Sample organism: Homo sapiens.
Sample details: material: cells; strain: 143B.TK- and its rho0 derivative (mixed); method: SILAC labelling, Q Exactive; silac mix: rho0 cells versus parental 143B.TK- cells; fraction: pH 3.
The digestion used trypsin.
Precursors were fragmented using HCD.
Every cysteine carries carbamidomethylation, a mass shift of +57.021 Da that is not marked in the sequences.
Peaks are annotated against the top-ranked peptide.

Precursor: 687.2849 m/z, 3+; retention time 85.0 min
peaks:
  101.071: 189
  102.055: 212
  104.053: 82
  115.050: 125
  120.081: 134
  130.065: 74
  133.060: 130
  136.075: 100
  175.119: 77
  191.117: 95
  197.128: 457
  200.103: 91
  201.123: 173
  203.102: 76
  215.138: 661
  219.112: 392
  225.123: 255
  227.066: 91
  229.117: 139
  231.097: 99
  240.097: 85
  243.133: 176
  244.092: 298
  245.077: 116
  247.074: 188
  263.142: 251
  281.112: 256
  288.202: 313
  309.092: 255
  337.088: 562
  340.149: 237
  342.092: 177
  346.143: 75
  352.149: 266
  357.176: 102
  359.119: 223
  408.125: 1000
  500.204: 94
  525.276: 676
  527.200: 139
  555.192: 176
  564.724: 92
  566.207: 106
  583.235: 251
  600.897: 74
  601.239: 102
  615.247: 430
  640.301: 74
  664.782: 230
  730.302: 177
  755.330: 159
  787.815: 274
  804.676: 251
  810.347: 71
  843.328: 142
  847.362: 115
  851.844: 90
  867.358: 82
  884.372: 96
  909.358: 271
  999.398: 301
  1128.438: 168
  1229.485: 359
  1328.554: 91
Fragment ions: [(101.07, "Imm-Q"), (102.06, "a1"), (104.05, "Imm-M"), (201.12, "internal VT"), (203.10, "internal TE-28"), (215.14, "a2"), (225.12, "b2-18"), (227.07, "internal ED-18"), (229.12, "internal LD"), (231.10, "internal TE"), (243.13, "b2"), (244.09, "internal DQ"), (245.08, "internal ED"), (247.07, "internal DM"), (263.14, "y5(2+)"), (340.15, "b3-18"), (346.14, "internal DMV"), (357.18, "internal LDQ"), (359.12, "internal DQD"), (500.20, "y9(2+)"), (525.28, "y5"), (564.72, "y10(2+)"), (583.24, "b5-18"), (601.24, "b5"), (615.25, "y11(2+)"), (640.30, "y6"), (664.78, "y12(2+)"), (730.30, "y13(2+)"), (755.33, "y7"), (787.82, "y14(2+)"), (843.33, "y15-17(2+)"), (851.84, "y15(2+)"), (884.37, "y8"), (909.36, "y16(2+)"), (999.40, "y9"), (1128.44, "y10"), (1229.49, "y11"), (1328.55, "y12")]
Possible sequences: {"ELDQDMVTEDEDDPGSHK": "confident"}
Modified residues: none | Mass error: +0.2 ppm | Cleavages seen: 12 of 17 | From protein: Bromodomain adjacent to zinc finger domain protein 1A (BAZ1A, Q9NRL2) | Protein's organism: Homo sapiens | Precursor neutral mass: 2058.833 Da | Order not fixed by the main ion series: E1-L2, P14-K18